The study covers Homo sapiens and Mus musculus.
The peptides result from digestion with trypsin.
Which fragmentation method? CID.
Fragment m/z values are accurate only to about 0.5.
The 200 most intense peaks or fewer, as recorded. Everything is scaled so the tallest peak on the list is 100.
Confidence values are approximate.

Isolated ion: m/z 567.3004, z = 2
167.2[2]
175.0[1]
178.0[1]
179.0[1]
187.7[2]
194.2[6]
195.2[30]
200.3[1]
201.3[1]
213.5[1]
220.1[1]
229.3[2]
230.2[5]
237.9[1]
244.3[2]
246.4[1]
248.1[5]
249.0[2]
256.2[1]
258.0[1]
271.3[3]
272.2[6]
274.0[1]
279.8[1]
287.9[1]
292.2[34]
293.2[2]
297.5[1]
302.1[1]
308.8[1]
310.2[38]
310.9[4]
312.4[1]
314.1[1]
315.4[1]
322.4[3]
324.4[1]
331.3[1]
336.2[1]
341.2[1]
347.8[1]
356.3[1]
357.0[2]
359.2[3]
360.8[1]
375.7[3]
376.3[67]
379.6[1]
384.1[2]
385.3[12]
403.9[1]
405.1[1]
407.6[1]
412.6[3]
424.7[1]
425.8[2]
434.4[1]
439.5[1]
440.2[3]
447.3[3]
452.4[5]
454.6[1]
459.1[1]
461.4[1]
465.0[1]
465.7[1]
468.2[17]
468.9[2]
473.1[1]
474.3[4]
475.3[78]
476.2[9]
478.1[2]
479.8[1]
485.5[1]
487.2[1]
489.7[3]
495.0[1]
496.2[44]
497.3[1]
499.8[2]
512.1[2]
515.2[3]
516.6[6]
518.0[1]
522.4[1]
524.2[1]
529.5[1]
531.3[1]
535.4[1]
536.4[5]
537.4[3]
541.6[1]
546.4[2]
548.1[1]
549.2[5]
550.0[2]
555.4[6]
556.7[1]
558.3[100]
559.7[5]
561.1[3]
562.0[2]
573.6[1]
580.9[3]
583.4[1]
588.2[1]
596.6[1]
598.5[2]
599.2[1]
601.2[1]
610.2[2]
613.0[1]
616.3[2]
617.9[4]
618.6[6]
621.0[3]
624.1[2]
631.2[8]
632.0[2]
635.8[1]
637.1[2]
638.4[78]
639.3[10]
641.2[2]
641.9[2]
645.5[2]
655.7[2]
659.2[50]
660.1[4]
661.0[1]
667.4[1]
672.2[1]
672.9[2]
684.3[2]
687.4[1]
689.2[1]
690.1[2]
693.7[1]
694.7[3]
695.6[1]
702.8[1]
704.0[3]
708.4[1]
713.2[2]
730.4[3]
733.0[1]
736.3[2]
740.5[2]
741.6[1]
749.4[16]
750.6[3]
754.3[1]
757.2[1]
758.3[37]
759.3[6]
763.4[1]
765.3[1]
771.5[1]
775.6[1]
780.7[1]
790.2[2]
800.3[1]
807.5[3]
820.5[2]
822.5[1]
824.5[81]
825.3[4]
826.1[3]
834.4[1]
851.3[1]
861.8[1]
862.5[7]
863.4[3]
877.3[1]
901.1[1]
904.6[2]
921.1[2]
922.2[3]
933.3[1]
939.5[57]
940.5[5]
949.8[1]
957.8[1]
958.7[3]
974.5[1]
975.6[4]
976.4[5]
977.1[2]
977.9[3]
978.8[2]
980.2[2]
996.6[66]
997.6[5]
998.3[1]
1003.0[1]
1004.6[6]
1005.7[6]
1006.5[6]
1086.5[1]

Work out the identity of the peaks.
y1+ +K[TMT6plex] 376.3; y2+ +V 475.3; y3+ +Y 638.4; y4+ +W 824.5; y5+ +D 939.5; y6+ +G 996.6; b2+ +HG 195.2; b3+ +D 310.2; b4+ +W 496.2; b5+ +Y 659.2; b6+ +V 758.3; y1-NH3+ 359.2; y4-NH3+ 807.5; b3-H2O+ 292.2; b5-H2O+ 641.2; a4+ 468.2; a6+ 730.4; precursor-H2O++ 558.3; y2+ M+1 476.2; b4+ M+1 497.3; y3+ M+1 639.3; b5+ M+1 660.1; b6+ M+1 759.3; y4+ M+1 825.3; y5+ M+1 940.5; y6+ M+1 997.6

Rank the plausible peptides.
1. HGDWYVK[TMT6plex] [99%]

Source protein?
Protein SLFN14 (Slfn14, V9GXG1, Mus musculus), residues 662 to 668 (other genes whose proteins hold it: 2).

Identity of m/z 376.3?
m/z 376.3 is due to y1+, that is, the last residue (K), charge 1+.

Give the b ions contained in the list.
b2, b3, b4, b5 and b6.